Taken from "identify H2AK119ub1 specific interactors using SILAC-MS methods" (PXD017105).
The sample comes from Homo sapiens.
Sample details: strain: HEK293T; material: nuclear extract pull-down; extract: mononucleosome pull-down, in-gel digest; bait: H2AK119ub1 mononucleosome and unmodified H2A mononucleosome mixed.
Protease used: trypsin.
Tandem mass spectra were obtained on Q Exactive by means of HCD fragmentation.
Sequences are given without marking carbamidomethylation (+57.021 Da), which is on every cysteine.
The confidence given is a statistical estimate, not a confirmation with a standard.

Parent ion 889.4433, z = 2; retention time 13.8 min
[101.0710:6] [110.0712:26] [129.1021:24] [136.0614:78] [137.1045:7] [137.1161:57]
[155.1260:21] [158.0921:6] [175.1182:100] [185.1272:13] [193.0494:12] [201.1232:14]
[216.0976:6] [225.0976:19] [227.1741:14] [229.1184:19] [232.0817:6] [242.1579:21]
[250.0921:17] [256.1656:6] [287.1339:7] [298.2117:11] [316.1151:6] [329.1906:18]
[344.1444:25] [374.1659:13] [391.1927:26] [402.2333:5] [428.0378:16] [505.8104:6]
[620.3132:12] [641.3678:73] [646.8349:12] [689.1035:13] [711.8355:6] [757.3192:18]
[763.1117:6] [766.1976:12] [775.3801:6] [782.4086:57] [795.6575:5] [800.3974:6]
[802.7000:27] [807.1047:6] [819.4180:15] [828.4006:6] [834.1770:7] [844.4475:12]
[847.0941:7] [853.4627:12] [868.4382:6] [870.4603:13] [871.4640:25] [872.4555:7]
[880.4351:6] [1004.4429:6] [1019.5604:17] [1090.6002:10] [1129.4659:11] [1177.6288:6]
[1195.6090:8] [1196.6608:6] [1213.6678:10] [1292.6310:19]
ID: VEDAADSATK(+8)PENLSSK(+8), 0.99
Mods: a heavy SILAC label on K10 and a heavy SILAC label on K17
Molecular formula: C60[13C]12H120N16[15N]4O31
Mass error: +0.5 ppm
Matched intensity: 27%
Cleavages seen: 10 of 16
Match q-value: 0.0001
Protein: Proliferation marker protein Ki-67 (MKI67, P46013)
Protein positions: 405-421
Taxon: Homo sapiens
Marked peaks:
137.1161  y(1)-H2O
155.1260  y(1)
201.1232  a(2)
229.1184  b(2)
242.1579  y(2)
329.1906  y(3)
344.1444  b(3)
646.8349  y(12)^2
775.3801  y(15)^2
782.4086  y(7)
880.4351  precursor-H2O^2
1019.5604  y(9)
1090.6002  y(10)
1177.6288  y(11)